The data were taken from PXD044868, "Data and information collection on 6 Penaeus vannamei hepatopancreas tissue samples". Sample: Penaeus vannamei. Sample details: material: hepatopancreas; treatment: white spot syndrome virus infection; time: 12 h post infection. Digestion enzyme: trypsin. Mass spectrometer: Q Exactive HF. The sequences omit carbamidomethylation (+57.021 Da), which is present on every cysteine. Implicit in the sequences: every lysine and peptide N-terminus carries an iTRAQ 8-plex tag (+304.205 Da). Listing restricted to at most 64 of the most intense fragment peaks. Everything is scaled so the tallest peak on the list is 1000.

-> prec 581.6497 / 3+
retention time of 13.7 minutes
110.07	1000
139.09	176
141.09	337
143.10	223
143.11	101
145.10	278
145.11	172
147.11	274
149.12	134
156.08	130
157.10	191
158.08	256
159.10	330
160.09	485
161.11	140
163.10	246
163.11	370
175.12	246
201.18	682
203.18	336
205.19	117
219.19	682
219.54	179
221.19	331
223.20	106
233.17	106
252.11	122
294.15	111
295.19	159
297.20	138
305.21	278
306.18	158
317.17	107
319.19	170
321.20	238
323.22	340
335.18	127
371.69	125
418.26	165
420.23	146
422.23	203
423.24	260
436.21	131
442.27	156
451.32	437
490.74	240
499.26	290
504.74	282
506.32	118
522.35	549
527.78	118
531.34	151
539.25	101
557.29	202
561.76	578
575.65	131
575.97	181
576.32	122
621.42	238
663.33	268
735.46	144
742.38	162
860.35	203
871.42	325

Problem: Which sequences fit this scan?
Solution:
1. HDANEHNVAK, almost certain, 99%

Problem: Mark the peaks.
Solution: 110.07 imm. H; 561.76 b7++; 522.35 y2; 451.32 y1; 871.42 b5; 504.74 b6++; 305.21 cleaved tag; 621.42 y3; 557.29 b2; 575.97 parent-NH3+++; 742.38 b4; 442.27 b1; 735.46 y4; 575.65 parent-H2O+++; 436.21 b5++; 371.69 b4++

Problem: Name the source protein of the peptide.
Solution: NACHT domain-containing protein (C7M84_017119, A0A3R7LUR8), residues 663 to 672.